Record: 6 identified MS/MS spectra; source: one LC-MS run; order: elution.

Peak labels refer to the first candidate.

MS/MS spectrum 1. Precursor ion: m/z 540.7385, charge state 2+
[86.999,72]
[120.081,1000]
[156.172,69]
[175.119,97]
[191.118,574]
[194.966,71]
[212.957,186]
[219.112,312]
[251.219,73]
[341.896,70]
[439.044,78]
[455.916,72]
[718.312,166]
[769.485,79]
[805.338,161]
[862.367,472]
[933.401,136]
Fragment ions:
mz,ion
120.081,imm. F
175.119,y(1)
191.118,a(2)
219.112,b(2)
718.312,y(6)
805.338,y(7)
862.367,y(8)
933.401,y(9)
Likeliest peptide: FAGSGNEENR
Estimated probability: 0.99

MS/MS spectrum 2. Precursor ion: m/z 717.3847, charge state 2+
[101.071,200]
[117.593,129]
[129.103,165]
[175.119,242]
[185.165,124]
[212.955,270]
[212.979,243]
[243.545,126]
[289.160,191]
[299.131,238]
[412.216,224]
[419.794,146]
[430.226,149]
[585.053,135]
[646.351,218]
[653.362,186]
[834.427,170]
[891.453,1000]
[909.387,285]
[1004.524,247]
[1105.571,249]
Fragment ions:
mz,ion
101.071,imm. Q
175.119,y(1)
412.216,b(4)-H2O
430.226,b(4)
646.351,y(6)
834.427,y(8)
891.453,y(9)
1004.524,y(10)
1105.571,y(11)
Likeliest peptide: ISQTIGSTSPVTSR
Estimated probability: 0.90

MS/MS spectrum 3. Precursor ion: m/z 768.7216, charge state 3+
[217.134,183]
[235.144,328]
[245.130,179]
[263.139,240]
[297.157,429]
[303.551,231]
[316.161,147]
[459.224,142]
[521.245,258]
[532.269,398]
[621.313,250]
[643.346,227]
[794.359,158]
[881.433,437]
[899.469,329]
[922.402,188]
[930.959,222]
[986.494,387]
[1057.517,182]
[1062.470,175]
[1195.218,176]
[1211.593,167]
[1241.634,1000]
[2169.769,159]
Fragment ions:
mz,ion
217.134,a(2)
245.130,b(2)
297.157,internal PAQ
316.161,b(3)
521.245,internal PSAHQ
532.269,b(10)^2+
621.313,y(15)^2+
643.346,y(7)
881.433,y(20)^2+
899.469,y(11)
930.959,y(21)^2+
986.494,y(12)
1057.517,y(13)
1241.634,y(15)
Likeliest peptide: FPAQVPSAHQPSASGGAAAASAAPR
Estimated probability: 0.90

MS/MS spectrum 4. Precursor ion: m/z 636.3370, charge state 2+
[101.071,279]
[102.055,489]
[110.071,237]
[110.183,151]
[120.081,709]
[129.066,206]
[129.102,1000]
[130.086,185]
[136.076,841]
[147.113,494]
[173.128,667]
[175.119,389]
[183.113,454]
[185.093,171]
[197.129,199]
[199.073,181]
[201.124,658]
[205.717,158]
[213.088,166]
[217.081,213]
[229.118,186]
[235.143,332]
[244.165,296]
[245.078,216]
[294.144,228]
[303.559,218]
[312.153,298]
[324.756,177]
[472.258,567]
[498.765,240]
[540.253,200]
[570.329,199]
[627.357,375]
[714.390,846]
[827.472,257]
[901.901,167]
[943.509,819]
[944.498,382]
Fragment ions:
mz,ion
101.071,imm. Q
102.055,imm. E
173.128,a(2)
175.119,y(1)
183.113,b(2)-H2O
201.124,b(2)
570.329,y(5)
627.357,y(6)
714.390,y(7)
827.472,y(8)
Likeliest peptide: SLDELSGPGQLR
Estimated probability: 0.90

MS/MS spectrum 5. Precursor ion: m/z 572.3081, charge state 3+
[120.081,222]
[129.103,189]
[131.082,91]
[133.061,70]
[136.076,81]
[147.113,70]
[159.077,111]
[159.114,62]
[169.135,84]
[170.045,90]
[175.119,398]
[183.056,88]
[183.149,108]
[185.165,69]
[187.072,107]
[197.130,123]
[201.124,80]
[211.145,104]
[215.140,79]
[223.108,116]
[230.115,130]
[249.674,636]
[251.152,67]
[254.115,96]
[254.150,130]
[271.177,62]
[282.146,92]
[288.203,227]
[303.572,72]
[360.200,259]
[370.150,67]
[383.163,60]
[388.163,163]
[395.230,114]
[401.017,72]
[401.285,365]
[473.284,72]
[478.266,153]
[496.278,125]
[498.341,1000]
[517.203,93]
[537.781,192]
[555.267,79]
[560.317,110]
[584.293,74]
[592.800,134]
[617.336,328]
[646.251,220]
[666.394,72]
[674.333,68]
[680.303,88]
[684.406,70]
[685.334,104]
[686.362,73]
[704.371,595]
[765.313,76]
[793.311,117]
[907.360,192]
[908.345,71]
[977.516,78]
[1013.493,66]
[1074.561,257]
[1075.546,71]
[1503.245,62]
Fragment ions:
mz,ion
175.119,y(1)
271.177,a(3)
282.146,b(3)-NH3
360.200,y(3)
395.230,b(4)-NH3
473.284,y(4)
496.278,b(5)-NH3
537.781,y(11)^2+
560.317,y(5)
592.800,y(12)-H2O^2+
617.336,y(6)
686.362,y(7)-H2O
704.371,y(7)
1074.561,y(11)
Likeliest peptide: QAVLTQPSSVSGSLGQR
Estimated probability: 0.99

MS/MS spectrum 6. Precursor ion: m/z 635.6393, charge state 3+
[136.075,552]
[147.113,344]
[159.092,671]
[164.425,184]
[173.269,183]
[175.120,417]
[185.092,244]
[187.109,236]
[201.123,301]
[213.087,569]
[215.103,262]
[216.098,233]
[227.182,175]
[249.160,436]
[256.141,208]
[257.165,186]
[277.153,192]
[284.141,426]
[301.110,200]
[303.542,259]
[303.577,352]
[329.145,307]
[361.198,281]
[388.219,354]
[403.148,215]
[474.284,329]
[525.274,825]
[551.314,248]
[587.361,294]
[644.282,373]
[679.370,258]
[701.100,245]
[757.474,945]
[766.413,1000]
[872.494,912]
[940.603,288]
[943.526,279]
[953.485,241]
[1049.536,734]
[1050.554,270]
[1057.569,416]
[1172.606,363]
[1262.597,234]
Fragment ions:
mz,ion
136.075,imm. Y
147.113,y(1)
159.092,imm. W
403.148,b(4)
525.274,y(8)^2+
551.314,y(4)
644.282,b(6)
679.370,y(5)
766.413,y(6)
1049.536,y(8)
Likeliest peptide: ASDEQIPDPWSQYLQK
Estimated probability: 0.90
Apparently also in the isolation window: VDNADGLLIWR/2 at m/z 636.34, with y(1) 175.120, b(2) 215.103, b(3) 329.145, y(2) 361.198, y(3) 474.284, y(4) 587.361, y(6) 757.474, y(7) 872.494, y(10) 1172.606

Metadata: The origin of the sample is Bos taurus. Sample details: strain: German Holstein; material: kidney cortex and medulla; medium: total mixed ration, 15% crude protein. The digest was prepared with trypsin. The mass spectrometer was Q Exactive HF.